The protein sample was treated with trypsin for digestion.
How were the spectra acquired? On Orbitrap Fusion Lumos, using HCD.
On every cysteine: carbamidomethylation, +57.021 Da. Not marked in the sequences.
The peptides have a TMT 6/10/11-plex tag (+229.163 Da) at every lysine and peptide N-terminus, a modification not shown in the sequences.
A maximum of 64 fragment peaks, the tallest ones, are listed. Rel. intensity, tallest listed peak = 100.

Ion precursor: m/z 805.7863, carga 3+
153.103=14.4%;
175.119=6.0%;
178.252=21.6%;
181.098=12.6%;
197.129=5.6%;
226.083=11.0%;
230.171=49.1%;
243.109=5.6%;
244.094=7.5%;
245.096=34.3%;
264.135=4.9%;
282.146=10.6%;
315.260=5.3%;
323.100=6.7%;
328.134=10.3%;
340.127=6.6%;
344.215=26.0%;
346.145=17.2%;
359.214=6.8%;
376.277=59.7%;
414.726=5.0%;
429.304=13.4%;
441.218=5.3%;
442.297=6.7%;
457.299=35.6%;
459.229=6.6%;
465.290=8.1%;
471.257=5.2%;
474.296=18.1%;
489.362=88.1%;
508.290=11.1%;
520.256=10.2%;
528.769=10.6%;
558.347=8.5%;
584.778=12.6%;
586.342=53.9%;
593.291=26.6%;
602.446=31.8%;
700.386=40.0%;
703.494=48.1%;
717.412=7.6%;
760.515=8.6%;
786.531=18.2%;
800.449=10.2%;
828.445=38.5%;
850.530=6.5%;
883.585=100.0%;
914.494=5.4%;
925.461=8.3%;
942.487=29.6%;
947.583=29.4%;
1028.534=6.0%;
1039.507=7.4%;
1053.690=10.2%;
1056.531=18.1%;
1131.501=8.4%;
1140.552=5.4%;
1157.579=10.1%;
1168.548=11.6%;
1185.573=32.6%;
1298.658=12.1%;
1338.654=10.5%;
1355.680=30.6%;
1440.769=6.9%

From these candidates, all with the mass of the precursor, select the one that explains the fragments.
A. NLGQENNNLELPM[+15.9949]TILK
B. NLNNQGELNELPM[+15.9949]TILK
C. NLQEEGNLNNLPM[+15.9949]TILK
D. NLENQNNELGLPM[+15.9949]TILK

It's D: NLENQNNELGLPM[+15.9949]TILK. Ion matches (b and y): 10 for A, 10 for B, 10 for C and 17 for D.

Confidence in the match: almost certain, 99%
Fragment ions: {"int. EN-H2O": 226.083, "tag ion": 230.171, "int. NQ": 243.109, "int. EN": 244.094, "int. PM[+15.9949]": 245.096, "int. PM[+15.9949]T-H2O": 328.134, "b1": 344.215, "int. PM[+15.9949]T": 346.145, "y1": 376.277, "a2": 429.304, "y6-CH4SO++": 442.297, "b2": 457.299, "int. LPM[+15.9949]T": 459.229, "y6-H2O++": 465.290, "y6++": 474.296, "y2": 489.362, "a3": 558.347, "b3": 586.342, "y3": 602.446, "b4": 700.386, "y4": 703.494, "y5-CH4SO": 786.531, "a5": 800.449, "b5": 828.445, "y5": 850.530, "y6-CH4SO": 883.585, "a6": 914.494, "b6-NH3": 925.461, "b6": 942.487, "y6": 947.583, "a7": 1028.534, "b7-NH3": 1039.507, "y8-CH4SO": 1053.690, "b7": 1056.531, "a8": 1157.579, "b8-NH3": 1168.548, "b8": 1185.573, "b9": 1298.658, "b10-NH3": 1338.654, "b10": 1355.680}